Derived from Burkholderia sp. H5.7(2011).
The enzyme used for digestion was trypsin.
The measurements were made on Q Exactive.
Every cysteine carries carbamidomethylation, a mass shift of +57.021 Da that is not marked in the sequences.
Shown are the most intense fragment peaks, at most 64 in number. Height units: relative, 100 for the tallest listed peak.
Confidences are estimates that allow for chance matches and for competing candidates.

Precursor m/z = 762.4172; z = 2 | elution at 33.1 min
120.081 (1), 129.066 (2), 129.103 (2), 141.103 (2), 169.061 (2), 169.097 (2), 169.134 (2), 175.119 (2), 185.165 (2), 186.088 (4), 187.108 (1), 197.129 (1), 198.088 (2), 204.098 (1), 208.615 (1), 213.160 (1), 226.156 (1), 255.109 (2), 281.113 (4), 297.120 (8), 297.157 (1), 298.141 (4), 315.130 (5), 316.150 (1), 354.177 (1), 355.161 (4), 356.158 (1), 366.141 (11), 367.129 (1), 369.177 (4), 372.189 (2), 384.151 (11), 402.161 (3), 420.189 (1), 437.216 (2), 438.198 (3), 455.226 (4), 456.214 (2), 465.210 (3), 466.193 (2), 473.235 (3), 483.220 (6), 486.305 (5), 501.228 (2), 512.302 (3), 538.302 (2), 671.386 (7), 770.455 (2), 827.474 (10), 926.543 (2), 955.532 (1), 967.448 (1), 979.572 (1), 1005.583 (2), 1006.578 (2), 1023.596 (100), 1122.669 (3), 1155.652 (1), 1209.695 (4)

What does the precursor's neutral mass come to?
1522.820 Da = 2 × (m/z − 1.00728).

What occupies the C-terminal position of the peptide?
Arginine (R).

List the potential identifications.
#1 EGQSVPVGVGQPTLR (confident, 99%)

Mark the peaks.
b2-18 = 169.06, internal-SV-18 = 169.10, internal-VP-28 = 169.13, y1 = 175.12, internal-GQ = 186.09, internal-SV = 187.11, internal-VP = 197.13, b3-18 = 297.12, b3 = 315.13, internal-GQSV = 372.19, b4-18 = 384.15, b4 = 402.16, a5 = 473.24, b5-18 = 483.22, y4 = 486.31, b5 = 501.23, y10^2 = 512.30, internal-PVGVGQ = 538.30, y6 = 671.39, y7 = 770.46, y8 = 827.47, y9 = 926.54, y10-18 = 1005.58, y10-17 = 1006.58, y10 = 1023.60, y11 = 1122.67, y12 = 1209.70

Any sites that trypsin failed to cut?
No missed cleavages.

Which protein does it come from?
Modulator of DNA gyrase family protein (DM43_2557, A0AA89CJ87, Burkholderia cepacia), residues 464 to 478; the same sequence is also encoded elsewhere (other genes: 3).

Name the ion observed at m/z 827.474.
Ion: y8. m/z: 827.474. Corresponds to the last 8 residues (GVGQPTLR), charge 1+.